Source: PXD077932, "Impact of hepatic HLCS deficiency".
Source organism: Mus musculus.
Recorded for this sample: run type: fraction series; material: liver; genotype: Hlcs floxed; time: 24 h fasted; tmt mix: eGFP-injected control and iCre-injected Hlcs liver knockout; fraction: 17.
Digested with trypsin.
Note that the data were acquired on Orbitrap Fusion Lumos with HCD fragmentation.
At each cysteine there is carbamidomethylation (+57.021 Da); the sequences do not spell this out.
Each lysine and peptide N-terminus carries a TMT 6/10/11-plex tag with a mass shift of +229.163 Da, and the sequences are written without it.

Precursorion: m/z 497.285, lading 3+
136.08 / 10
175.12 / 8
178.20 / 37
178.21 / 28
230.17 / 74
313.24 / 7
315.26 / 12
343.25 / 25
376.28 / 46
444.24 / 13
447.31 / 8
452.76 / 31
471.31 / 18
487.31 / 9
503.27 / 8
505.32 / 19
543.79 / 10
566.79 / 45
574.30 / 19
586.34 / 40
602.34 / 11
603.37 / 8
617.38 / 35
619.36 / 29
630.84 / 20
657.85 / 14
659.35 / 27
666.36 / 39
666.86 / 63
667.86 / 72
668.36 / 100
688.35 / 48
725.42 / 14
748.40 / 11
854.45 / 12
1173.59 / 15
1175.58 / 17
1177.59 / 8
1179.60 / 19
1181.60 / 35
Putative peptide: IQDRENEK
Assignment confidence: 0.99
Share of listed intensity explained: 36%
Protein: SWI/SNF complex subunit SMARCC1 (Smarcc1, P97496)
Protein's organism: Mus musculus
Order not fixed by the main ion series: none
Fragment ions:
376.28  y1
505.32  y2
619.36  y3
748.40  y4
452.76  y5²⁺
574.30  y7²⁺
343.25  b1
471.31  b2
586.34  b3
487.31  y2-H2O
602.34  y3-NH3
444.24  y5-NH3²⁺
725.42  b4-NH3
854.45  b5-NH3
315.26  a1
230.17  whole tag